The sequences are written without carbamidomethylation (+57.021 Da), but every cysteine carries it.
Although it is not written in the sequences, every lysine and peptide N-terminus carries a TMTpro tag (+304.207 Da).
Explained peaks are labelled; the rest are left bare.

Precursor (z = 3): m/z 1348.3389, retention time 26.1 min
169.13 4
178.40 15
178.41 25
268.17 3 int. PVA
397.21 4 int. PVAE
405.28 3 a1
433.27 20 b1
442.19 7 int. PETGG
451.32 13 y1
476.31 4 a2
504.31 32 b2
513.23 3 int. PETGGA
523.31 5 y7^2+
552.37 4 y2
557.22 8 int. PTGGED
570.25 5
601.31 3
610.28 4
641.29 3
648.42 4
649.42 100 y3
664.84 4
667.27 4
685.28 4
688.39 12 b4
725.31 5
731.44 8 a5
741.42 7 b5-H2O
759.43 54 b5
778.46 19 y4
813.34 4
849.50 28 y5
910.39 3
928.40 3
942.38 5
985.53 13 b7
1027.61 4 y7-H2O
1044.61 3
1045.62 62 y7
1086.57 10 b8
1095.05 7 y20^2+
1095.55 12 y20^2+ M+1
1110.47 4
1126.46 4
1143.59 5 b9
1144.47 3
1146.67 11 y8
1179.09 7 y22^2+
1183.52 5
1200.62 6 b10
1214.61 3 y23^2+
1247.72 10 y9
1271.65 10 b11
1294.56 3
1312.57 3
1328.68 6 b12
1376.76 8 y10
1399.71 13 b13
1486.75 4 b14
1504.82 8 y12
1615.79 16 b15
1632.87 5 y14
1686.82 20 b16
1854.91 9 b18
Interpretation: QAPSAPETGGAGASEAPAPTGGEDGAGAETTPVAEPTK (prob. 0.99)
Chemical formula: C158[13C]14H274N42[15N]4O65
Calculated monoisotopic mass: 4041.9900 Da
Bonds covered: 26 of 37
Organism: Homo sapiens
Observed mass: 4041.995 Da

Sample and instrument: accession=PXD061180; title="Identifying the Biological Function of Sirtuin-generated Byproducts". Sample: Homo sapiens. Experimental condition: strain: HCT116; material: cell lysate; extract: soluble fraction after 48-58 °C heat gradient; multiplexed treatments: water control, O-acetyl-ADP-ribose, ADP-ribose, nicotinamide, NAD, AMP (1 mM each). Digestion protease: trypsin. The measurements used Orbitrap Fusion Lumos as the mass spectrometer and HCD for fragmentation.